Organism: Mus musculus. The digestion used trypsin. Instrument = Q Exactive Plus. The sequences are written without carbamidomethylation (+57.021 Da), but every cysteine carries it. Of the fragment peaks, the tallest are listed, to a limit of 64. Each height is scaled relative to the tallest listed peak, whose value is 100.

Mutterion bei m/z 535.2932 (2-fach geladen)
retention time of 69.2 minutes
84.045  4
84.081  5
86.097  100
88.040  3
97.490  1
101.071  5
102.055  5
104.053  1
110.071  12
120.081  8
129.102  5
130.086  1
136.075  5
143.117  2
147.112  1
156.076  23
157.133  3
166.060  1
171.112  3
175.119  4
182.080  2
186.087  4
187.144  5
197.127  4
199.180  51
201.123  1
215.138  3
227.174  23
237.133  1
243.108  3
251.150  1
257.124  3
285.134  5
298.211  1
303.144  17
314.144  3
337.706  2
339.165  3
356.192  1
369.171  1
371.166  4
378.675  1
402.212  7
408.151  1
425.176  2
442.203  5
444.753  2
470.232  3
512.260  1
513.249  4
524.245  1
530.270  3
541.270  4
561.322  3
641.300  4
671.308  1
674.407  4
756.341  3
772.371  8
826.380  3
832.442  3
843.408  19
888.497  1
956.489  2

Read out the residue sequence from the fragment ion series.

For the precursor at m/z 535.2932 in charge state 2+, the neutral mass is 1068.572 Da.

Reading from the C-terminal end, the y series starts at water plus a proton (19.018):
y1 156.076: +137.058 = H
y2 303.144: +147.068 = F
y3 402.212: +99.068 = V
y4 530.270: +128.058 = Q
y6 772.371: +242.101 = a gap that may be N + Q (this step gives no order)
y7 843.408: +71.037 = A
y8 956.489: +113.081 = L/I
From the last y ion to the intact peptide (MH+): 113.09 = L/I

b fragments, read from the N-terminus, starting with one proton (1.007):
b2 227.174: +226.167 = tentatively L/I + L/I
b3 298.211: +71.037 = A

Sequence with mass gaps: LLA<242.101>QVFH. Each L may be isoleucine.

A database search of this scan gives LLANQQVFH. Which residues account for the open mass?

242.101: NQ, 242.102 by calculation
The whole peptide comes to 1068.572 Da, against 1068.572 measured.

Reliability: 99%
Peak annotations: 86.10: Imm-L/I; 199.18: a2; 156.08: y1; 227.17: b2; 843.41: y7; 303.14: y2; 110.07: Imm-H; 120.08: Imm-F; 772.37: y6; 402.21: y3; 442.20: int(ANQQ); 285.13: y2-18; 101.07: Imm-Q; 84.05: Imm-Q-17; 371.17: int(NQQ); 641.30: y5-17; 186.09: int(AN); 243.11: int(NQ); 826.38: y7-17; 470.23: y8-17^2+; 257.12: y4-17^2+; 530.27: y4; 314.14: int(ANQ); 956.49: y8; 298.21: b3; 356.19: int(QQV); 512.26: y4-18